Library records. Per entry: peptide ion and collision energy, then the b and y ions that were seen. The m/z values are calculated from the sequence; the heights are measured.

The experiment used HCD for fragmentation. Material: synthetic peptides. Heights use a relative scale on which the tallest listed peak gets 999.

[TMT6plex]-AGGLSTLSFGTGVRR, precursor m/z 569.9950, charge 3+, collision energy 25
[120.081,170] imm F
[175.119,589] y1
[244.159,30] y4²⁺
[294.682,40] y5²⁺
[301.207,70] b1
[323.193,150] y6²⁺
[396.727,150] y7²⁺
[415.250,170] b3
[440.243,190] y8²⁺
[487.310,90] y4
[496.785,90] y9²⁺
[528.334,130] b4
[547.309,90] y10²⁺
[588.358,70] y5
[615.366,160] b5
[645.379,220] y6
[647.367,30] y12²⁺
[704.389,210] y14²⁺
[716.414,490] b6
[767.433,999] b14²⁺
[792.448,80] y7
[829.498,170] b7
[879.480,180] y8
[916.530,260] b8
[1120.620,40] b10

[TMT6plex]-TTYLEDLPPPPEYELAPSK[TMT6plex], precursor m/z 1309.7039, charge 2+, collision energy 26
[331.218,20] b1
[376.276,20] y1
[432.266,10] b2
[560.361,340] y3
[595.329,40] b3
[631.398,70] y4
[680.372,20] y10²⁺
[708.413,50] b4
[744.482,40] y5
[777.424,260] y12²⁺
[837.456,80] b5
[873.524,20] y6
[952.482,450] b6
[1036.588,20] y7
[1065.567,999] b7
[1162.619,140] b8
[1259.672,20] b9
[1262.683,20] y9
[1359.736,60] y10
[1456.788,90] y11
[1553.841,360] y12
[1666.925,50] y13

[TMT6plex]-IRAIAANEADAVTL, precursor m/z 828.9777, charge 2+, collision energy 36
[132.102,10] y1
[233.150,80] y2
[470.301,30] b7²⁺
[534.822,150] b8²⁺
[570.340,90] b9²⁺
[627.854,999] b10²⁺
[663.372,330] b11²⁺
[683.477,10] b4
[712.907,40] b12²⁺
[763.430,10] b13²⁺
[825.551,10] b6
[939.594,20] b7
[1068.636,30] b8
[1254.700,110] b10
[1325.737,50] b11

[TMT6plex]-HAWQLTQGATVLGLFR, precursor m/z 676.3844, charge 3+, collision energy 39
[175.119,160] y1
[184.118,10] b1²⁺
[219.637,10] b2²⁺
[312.676,300] b3²⁺
[322.187,50] y2
[367.229,290] b1
[376.706,999] b4²⁺
[433.248,150] b5²⁺
[435.271,20] y3
[438.266,609] b2
[483.772,70] b6²⁺
[492.293,300] y4
[547.801,40] b7²⁺
[576.312,120] b8²⁺
[605.377,330] y5
[611.830,10] b9²⁺
[624.346,559] b3
[704.445,160] y6
[752.404,529] b4
[805.493,310] y7
[865.488,150] b5
[876.530,140] y8
[933.552,589] y9
[966.536,50] b6
[1061.610,290] y10
[1094.594,10] b7
[1151.616,10] b8
[1162.658,210] y11
[1275.742,70] y12

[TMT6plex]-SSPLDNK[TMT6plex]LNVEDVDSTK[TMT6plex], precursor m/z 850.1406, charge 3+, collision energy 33
[317.202,437] b1
[376.276,531] y1
[404.234,531] b2
[477.323,219] y2
[564.355,999] y3
[600.853,250] b7²⁺
[614.371,156] b4
[657.395,250] b8²⁺
[679.382,343] y4
[714.417,531] b9²⁺
[729.398,905] b5
[763.951,125] b10²⁺
[778.451,437] y5
[828.472,187] b11²⁺
[843.441,156] b6
[853.490,62] y11²⁺
[885.986,375] b12²⁺
[893.478,250] y6
[910.512,281] y12²⁺
[935.520,62] b13²⁺
[993.033,219] b14²⁺
[1022.520,343] y7
[1024.567,62] y14²⁺
[1036.549,31] b15²⁺
[1073.094,125] y15²⁺
[1116.610,94] y16²⁺
[1121.589,156] y8
[1235.632,250] y9
[1348.716,125] y10

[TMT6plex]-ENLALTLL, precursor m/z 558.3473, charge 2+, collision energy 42
[132.102,60] y1
[245.186,110] y2
[359.213,170] b1
[473.256,559] b2
[586.340,859] b3
[657.377,999] b4
[770.461,280] b5
[871.509,90] b6

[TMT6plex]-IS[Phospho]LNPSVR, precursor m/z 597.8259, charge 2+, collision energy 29
[175.119,729] y1
[274.187,60] y2
[343.254,340] b1
[458.272,999] y4
[510.253,180] b2
[572.315,230] y5
[623.337,70] b3
[685.399,549] y6
[737.380,609] b4
[852.398,70] y7
[1020.533,70] b7

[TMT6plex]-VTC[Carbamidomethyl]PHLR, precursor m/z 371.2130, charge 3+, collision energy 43
[175.119,769] y1
[213.135,140] y3²⁺
[261.661,50] y4²⁺
[288.203,490] y2
[329.239,999] b1
[425.262,370] y3
[430.286,480] b2
[522.315,310] y4
[590.317,90] b3
[682.345,30] y5
[783.393,30] y6